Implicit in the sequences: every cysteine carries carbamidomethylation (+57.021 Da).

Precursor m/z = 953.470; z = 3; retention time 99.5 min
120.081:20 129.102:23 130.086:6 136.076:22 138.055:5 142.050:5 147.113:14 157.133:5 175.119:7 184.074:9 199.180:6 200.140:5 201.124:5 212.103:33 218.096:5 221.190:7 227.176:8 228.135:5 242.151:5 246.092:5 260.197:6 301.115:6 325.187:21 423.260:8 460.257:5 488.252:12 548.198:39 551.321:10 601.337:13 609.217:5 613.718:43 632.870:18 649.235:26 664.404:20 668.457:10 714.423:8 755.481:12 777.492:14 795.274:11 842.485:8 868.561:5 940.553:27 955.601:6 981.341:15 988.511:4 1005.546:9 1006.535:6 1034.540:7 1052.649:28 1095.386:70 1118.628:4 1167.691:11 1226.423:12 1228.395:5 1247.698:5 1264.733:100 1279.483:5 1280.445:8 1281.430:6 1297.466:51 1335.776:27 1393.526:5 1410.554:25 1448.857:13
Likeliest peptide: none found
Measured neutral mass: 2857.388 Da

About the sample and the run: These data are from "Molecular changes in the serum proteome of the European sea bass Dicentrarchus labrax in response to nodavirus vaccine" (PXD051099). The sample was prepared from Dicentrarchus labrax. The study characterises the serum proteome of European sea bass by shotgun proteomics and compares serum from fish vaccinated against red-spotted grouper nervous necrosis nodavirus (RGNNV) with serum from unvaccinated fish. Sample details: material: blood serum. Protease used: trypsin. Analysis was carried out on Orbitrap Exploris 480.